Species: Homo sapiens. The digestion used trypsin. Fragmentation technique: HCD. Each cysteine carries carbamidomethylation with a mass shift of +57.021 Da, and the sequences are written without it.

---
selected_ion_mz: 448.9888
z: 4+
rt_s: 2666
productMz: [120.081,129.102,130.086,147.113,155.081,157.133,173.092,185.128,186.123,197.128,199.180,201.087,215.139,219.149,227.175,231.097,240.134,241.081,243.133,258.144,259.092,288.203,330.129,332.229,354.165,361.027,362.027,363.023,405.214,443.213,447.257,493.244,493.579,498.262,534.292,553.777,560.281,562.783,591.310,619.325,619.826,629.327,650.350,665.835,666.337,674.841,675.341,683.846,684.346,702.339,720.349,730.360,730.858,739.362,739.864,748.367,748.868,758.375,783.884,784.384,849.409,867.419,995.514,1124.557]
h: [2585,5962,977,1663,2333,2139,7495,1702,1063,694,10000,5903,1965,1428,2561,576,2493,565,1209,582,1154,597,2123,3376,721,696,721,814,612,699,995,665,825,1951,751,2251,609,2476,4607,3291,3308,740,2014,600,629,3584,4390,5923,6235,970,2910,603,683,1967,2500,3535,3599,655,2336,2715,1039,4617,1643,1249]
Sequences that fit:
1. LLAEEIEKFQ(+0.98)GSDGKK - 0.99
Elemental formula: C79H129N19O28
Mass error: +0.4 ppm
Protein match: KH domain-containing, RNA-binding, signal transduction-associated protein 2 (KHDRBS2, Q5VWX1)
Position in protein: 27-42
Species: Homo sapiens
Measured neutral mass: 1791.926 Da
Stretches of unproven order: G14-K15
Identified fragments: 120.081 = immonium F | 129.102 = y1-H2O | 130.086 = y1-NH3 | 147.113 = y1 | 157.133 = internal LA-CO | 173.092 = internal AE-CO | 185.128 = internal LA | 186.123 = internal GK | 199.180 = a2 | 201.087 = internal AE | 215.139 = internal EI-CO | 227.175 = b2 | 231.097 = internal EE-CO | 240.134 = internal EK-H2O | 241.081 = internal EE-H2O | 243.133 = internal EI | 258.144 = internal EK | 259.092 = internal EE | 330.129 = internal AEE | 332.229 = y3 | 405.214 = internal EKF | 443.213 = internal LAEE | 447.257 = y4 | 498.262 = y9++ | 534.292 = y5 | 553.777 = y10-H2O++ | 562.783 = y10++ | 591.310 = y6 | 619.325 = y11++ | 619.826 = y11++ 13C | 674.841 = y12-H2O++ | 675.341 = y12-H2O++ 13C | 683.846 = y12++ | 684.346 = y12++ 13C | 702.339 = y7-H2O | 720.349 = y7 | 739.362 = y13-H2O++ | 739.864 = y13-H2O++ 13C | 748.367 = y13++ | 748.868 = y13++ 13C | 783.884 = y14++ | 784.384 = y14++ 13C | 849.409 = y8-H2O | 867.419 = y8 | 995.514 = y9 | 1124.557 = y10